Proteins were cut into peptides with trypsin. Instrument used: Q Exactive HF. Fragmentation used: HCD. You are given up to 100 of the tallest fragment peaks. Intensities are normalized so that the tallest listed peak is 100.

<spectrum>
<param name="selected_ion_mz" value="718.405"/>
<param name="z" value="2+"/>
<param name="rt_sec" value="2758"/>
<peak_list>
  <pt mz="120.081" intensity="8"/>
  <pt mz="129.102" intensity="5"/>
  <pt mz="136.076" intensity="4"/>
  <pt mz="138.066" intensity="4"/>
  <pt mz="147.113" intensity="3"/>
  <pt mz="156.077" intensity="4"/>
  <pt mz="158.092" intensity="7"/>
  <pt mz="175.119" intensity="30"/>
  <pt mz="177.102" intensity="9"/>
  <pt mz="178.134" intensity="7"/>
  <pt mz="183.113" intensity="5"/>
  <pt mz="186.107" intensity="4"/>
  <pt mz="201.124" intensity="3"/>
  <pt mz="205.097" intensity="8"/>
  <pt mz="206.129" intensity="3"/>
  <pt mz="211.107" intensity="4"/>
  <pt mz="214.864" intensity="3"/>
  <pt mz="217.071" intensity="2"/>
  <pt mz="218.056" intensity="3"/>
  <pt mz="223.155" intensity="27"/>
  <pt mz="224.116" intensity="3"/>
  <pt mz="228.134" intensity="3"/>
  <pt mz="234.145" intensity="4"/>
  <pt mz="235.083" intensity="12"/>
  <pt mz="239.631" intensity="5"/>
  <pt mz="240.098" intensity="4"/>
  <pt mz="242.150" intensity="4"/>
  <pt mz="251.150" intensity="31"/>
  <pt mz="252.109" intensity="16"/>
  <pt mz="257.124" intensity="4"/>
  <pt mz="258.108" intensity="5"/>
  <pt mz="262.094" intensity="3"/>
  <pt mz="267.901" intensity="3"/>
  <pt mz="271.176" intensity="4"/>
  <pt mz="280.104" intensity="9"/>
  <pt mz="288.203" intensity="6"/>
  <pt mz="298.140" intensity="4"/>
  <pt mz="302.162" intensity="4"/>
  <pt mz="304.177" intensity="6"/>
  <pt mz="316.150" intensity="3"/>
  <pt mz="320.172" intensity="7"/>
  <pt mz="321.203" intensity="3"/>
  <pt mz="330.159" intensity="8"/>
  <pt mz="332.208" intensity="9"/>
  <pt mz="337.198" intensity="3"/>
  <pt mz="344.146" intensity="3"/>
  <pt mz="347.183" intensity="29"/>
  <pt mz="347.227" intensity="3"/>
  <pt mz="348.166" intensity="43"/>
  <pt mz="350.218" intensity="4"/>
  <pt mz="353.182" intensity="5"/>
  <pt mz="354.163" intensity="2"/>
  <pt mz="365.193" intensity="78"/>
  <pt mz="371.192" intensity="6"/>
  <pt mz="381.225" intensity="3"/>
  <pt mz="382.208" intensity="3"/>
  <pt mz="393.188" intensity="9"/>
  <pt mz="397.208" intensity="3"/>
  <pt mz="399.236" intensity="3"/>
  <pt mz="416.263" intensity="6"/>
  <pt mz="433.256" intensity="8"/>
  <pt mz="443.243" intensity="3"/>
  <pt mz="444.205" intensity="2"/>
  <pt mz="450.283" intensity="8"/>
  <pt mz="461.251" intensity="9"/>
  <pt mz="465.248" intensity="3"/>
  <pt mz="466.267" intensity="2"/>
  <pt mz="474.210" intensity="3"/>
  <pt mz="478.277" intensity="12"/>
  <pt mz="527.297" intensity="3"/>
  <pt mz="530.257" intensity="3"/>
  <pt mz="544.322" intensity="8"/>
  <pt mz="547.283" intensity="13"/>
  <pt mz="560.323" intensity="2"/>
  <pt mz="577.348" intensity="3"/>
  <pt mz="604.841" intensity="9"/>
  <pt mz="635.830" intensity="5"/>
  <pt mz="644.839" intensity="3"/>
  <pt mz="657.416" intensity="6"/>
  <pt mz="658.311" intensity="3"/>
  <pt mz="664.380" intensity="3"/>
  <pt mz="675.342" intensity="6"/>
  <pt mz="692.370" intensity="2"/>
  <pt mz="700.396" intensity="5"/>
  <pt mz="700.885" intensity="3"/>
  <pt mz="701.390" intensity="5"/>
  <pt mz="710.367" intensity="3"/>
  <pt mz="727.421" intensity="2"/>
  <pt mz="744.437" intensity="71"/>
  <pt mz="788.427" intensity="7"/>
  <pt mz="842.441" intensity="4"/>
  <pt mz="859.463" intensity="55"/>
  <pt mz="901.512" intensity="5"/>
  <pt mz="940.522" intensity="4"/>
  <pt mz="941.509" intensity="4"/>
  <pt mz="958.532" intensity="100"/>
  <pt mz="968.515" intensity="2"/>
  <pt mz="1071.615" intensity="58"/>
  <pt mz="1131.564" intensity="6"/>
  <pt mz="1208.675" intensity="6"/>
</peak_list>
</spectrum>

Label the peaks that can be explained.
* 158.092 = y1-NH3
* 175.119 = y1
* 183.113 = internal-SL-H2O
* 201.124 = internal-SL
* 211.107 = b2-NH3
* 223.155 = internal-HL-CO
* 224.116 = internal-NH-CO
* 228.134 = b2
* 242.150 = internal-LQ
* 251.150 = internal-HL
* 252.109 = internal-NH
* 257.124 = internal-QQ
* 271.176 = y2-NH3
* 288.203 = y2
* 298.140 = internal-DSL-H2O
* 316.150 = internal-DSL
* 337.198 = a3
* 347.183 = b3-H2O
* 348.166 = b3-NH3
* 350.218 = internal-HLV
* 365.193 = b3
* 399.236 = y3-NH3
* 416.263 = y3
* 450.283 = a4
* 461.251 = b4-NH3
* 465.248 = internal-HLVD
* 478.277 = b4
* 527.297 = y4-NH3
* 544.322 = y4
* 560.323 = b5-NH3
* 577.348 = b5
* 604.841 = y10^2+
* 664.380 = a6
* 675.342 = b6-NH3
* 692.370 = b6
* 744.437 = y6
* 842.441 = y7-NH3
* 859.463 = y7
* 940.522 = y8-H2O
* 941.509 = y8-NH3
* 958.532 = y8
* 1071.615 = y9
* 1208.675 = y10

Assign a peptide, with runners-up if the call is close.
LNHLVDSLQQLR
Estimated probability: 0.99

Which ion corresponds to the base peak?
At m/z 958.532 the ion is y8, which denotes the last 8 residues (VDSLQQLR), charge 1+.

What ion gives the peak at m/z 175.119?
m/z 175.119 is labelled y1, which refers to the last residue (R), charge 1+.